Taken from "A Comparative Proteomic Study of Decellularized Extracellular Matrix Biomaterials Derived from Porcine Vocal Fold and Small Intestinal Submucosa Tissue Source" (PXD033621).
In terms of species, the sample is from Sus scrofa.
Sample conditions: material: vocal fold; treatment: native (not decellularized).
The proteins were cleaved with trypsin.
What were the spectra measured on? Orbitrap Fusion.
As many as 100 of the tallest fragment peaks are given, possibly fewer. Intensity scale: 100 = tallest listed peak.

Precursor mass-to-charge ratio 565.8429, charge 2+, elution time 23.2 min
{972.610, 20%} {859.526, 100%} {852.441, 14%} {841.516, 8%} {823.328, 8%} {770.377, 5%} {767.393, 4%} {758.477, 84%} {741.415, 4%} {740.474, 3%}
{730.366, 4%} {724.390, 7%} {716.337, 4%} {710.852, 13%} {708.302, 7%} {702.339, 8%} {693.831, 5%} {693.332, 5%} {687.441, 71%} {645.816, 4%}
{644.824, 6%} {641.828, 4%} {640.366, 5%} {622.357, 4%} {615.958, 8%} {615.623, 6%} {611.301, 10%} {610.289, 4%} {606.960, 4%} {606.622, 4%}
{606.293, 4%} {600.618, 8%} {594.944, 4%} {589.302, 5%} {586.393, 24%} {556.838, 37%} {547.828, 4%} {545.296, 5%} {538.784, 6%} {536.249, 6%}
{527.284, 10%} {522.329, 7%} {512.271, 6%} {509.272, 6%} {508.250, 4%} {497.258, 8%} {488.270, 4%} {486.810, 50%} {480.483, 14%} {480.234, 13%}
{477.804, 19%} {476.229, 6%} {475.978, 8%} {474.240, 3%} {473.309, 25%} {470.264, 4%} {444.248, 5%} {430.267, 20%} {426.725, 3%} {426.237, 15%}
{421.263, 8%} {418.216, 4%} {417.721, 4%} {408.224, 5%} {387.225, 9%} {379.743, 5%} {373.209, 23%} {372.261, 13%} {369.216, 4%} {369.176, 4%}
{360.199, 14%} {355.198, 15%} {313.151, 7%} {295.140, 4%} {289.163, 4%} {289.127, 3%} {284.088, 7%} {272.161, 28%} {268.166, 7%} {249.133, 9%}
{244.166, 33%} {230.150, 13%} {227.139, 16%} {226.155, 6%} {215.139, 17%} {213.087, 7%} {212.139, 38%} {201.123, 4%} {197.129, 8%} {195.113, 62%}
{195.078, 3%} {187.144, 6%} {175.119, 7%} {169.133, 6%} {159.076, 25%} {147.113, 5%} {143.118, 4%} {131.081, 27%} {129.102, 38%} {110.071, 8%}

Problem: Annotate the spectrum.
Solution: y1+ (147.113) | y2+ (244.166) | y3+ (372.261) | y4+ (473.309) | y5+ (586.393) | y6+ (687.441) | y7+ (758.477) | y7++ (379.743) | y8+ (859.526) | y8++ (430.267) | y9+ (972.610) | y9++ (486.810) | y10++ (522.329) | b2+ (159.076) | b3+ (272.161) | b4+ (373.209) | b5+ (444.248) | b6+ (545.296) | y1-H2O+ (129.102) | y2-H2O+ (226.155) | y2-NH3+ (227.139) | y7-H2O+ (740.474) | y8-H2O+ (841.516) | y8-H2O++ (421.263) | y9-H2O++ (477.804) | b4-H2O+ (355.198) | b5-H2O+ (426.237) | b6-H2O+ (527.284) | b7-H2O+ (640.366) | b8-H2O+ (741.415) | a2+ (131.081) | prec-H2O++ (556.838) | int. LT-CO (187.144) | int. LT-H2O (197.129) | int. TK-H2O (212.139) | int. LT (215.139) | int. TK (230.150) | int. LTAT (387.225)

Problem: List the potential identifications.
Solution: SALTATITKPK 99%

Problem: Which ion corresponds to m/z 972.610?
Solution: mz=972.610; ion=y9+; description=the last 9 residues (LTATITKPK), charge 1+

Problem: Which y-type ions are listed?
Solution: y1, y2, y3, y4, y5, y6, y7, y8, y9 and y10.